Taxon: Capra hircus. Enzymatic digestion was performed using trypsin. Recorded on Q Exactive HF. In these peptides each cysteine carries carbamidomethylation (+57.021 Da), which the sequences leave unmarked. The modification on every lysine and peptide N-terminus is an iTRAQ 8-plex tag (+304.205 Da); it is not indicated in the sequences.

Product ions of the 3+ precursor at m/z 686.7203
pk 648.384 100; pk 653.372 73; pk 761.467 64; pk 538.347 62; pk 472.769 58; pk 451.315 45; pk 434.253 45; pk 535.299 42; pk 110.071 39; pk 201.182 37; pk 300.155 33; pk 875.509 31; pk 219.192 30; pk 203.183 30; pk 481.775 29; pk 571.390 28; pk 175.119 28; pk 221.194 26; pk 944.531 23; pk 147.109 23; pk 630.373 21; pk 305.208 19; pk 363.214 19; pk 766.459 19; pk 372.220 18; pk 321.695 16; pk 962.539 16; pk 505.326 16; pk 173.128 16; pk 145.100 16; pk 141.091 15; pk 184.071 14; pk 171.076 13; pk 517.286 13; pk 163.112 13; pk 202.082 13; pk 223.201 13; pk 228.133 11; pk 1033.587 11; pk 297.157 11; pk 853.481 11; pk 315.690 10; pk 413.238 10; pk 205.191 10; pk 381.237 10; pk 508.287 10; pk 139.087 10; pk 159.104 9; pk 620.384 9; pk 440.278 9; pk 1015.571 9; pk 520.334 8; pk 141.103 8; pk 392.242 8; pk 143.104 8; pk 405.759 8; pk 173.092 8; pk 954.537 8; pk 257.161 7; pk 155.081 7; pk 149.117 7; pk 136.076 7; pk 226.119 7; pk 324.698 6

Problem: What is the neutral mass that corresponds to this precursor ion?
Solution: 2057.139 Da, calculated as (m/z − 1.00728) × 3.

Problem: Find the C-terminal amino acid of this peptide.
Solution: K, lysine.

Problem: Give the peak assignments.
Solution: 451.32 y1; 538.35 y2; 653.37 y3; 766.46 y4; 853.48 y5; 954.54 y6; 434.25 b1; 535.30 b2; 648.38 b3; 761.47 b4; 875.51 b5; 962.54 b6; 1033.59 b7; 520.33 y2-H2O; 517.29 b2-H2O; 630.37 b3-H2O; 944.53 b6-H2O; 1015.57 b7-H2O; 620.38 a3; 155.08 int AT-H2O; 173.09 int AT; 184.07 int NS-H2O; 202.08 int NS; 228.13 int LN

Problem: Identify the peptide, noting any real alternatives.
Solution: ETLLNSAATSLN[+0.9840]SK (99%)

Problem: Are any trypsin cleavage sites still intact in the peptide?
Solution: No missed cleavages.

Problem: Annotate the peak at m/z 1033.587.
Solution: m/z 1033.587 is b7: the first 7 residues (ETLLNSA), charge 1+.